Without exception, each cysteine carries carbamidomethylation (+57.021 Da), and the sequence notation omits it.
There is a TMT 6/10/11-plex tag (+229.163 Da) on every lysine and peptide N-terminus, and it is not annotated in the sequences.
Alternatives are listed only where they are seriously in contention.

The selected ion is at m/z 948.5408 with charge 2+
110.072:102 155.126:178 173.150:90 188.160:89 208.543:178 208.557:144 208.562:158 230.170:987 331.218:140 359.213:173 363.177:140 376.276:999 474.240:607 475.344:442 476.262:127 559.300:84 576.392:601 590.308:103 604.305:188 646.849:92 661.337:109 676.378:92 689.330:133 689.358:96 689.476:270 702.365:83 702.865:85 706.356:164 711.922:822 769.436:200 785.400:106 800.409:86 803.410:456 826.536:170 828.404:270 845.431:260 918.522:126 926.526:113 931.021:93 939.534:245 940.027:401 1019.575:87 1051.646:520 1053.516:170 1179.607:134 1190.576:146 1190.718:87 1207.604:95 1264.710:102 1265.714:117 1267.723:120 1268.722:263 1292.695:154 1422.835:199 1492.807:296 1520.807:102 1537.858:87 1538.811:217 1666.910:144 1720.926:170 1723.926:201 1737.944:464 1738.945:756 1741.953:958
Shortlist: {"EDSQRPGAHLTVK": "99%"}
Formula: C76[13C]8H140N22[15N]2O25 | Monoisotopic mass: 1895.0631 Da | Matched intensity: 60% | Neutral mass: 1895.067 Da
Assigned peaks: 376.276 (y1); 475.344 (y2); 576.392 (y3); 689.476 (y4); 826.536 (y5); 1051.646 (y8); 1422.835 (y11); 711.922 (y11^2); 1537.858 (y12); 769.436 (y12^2); 359.213 (b1); 474.240 (b2); 689.330 (b4); 845.431 (b5); 1207.604 (b9); 604.305 (b9^2); 1520.807 (b12); 1190.718 (y9-NH3); 828.404 (b5-NH3); 1053.516 (b8-NH3); 1190.576 (b9-NH3); 702.365 (b11-H2O^2); 331.218 (a1); 661.337 (a4); 1179.607 (a9); 1492.807 (a12); 939.534 (precursor-H2O^2); 940.027 (precursor-NH3^2); 363.177 (int(PGAH)); 476.262 (int(PGAHL)); 110.072 (imm H); 230.170 (cleaved tag); 702.865 (b11-H2O^2+i)

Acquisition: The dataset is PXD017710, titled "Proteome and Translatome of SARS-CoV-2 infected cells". The sample analysed here came from Homo sapiens. Recorded for this sample: run type: fraction series; material: cells; fraction: 7. The protease used was trypsin. Acquired on Q Exactive HF with HCD.